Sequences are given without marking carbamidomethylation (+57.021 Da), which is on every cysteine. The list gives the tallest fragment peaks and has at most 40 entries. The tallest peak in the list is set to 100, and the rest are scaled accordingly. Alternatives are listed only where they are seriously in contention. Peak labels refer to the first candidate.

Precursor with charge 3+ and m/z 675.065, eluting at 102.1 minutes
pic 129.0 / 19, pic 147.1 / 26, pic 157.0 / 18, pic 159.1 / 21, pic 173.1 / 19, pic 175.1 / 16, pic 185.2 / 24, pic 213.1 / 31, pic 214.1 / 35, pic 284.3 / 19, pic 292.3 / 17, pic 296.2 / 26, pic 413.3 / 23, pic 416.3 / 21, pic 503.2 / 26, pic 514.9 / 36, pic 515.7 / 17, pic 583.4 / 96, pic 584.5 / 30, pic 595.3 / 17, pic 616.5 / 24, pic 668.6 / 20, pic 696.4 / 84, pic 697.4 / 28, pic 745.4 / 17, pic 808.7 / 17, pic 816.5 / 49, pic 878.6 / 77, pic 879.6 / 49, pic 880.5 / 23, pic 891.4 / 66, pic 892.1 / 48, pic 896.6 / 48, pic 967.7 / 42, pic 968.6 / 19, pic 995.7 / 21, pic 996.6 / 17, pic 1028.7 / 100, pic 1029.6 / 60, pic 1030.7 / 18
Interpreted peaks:
147.1,y_1
416.3,y_4
503.2,y_5
616.5,y_6
745.4,y_7
816.5,y_8
1028.7,y_10
514.9,y_10²⁺
583.4,b_5
292.3,b_5²⁺
696.4,b_6
896.6,b_8
995.7,b_9
878.6,b_8-H2O
595.3,b_11-H2O²⁺
584.5,b_5 13C
697.4,b_6 13C
879.6,b_8-H2O 13C
996.6,b_9 13C
1029.6,y_10 13C
Possible peptides:
1. RAELLLLSVPDAELSGLVK [99%]
Mods: none
Theoretical neutral mass: 2022.1725 Da
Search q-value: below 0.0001
Source protein: Conserved alanine and leucine rich protein (MSMEI_5939, I7GA12)
Location: 77-95
Protein's organism: Mycolicibacterium smegmatis
Observed mass: 2022.173 Da
Residues the ladder does not order: R1-L5, L7-S8, P10-D11, G16-V18

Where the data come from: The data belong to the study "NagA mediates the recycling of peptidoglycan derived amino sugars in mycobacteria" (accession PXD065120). This one is from Mycolicibacterium smegmatis. Cleavage enzyme: trypsin. Mass spectrometer used: Orbitrap Fusion. Fragment tolerance: 0.5 m/z.